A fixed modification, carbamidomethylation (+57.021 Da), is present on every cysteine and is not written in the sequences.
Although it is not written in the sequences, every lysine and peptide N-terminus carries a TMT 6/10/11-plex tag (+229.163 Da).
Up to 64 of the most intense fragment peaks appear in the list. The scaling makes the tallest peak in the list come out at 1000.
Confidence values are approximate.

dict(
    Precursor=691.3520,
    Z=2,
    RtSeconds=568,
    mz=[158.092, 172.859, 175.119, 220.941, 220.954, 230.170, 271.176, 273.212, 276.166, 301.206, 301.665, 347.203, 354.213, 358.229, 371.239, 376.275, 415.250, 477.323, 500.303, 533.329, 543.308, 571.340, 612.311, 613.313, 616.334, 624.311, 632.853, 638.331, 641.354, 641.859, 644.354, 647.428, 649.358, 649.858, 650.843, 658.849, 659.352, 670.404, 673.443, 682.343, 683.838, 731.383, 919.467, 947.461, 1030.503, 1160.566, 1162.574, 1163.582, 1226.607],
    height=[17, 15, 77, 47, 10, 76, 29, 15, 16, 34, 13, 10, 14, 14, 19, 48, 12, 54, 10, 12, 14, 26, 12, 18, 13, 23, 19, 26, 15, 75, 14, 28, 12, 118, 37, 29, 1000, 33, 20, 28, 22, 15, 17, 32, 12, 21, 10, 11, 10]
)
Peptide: ANQTSSEM(ox)LR (confidence 90%)
Modified residues: oxidation on M8 | Elemental formula: C52[13C]4H97N16[15N]O21S | Calculated mass: 1380.6870 Da | Error: +1.8 ppm | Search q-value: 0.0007 | Observed mass: 1380.689 Da | Order taken from the database: S6-E7, M8-L9
Identified fragments:
659.352: p-CH4SO++
175.119: y(1)+
230.170: intact tag
301.206: b(1)+
947.461: b(7)+
271.176: y(2)-NH3+
682.343: p-H2O++
371.239: y(3)-CH4SO+
919.467: a(7)+
158.092: y(1)-NH3+
273.212: a(1)+
731.383: b(5)+
543.308: b(3)+
644.354: b(4)+
1030.503: b(8)-CH4SO+
415.250: b(2)+

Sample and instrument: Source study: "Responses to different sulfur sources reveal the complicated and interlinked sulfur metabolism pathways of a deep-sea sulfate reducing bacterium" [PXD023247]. The sample originates from Oceanidesulfovibrio marinus. The sample: run type: fraction series; strain: CS1; material: cells. The peptides come from proteins digested with trypsin. The instrument was Q Exactive Plus, and the fragmentation method was HCD.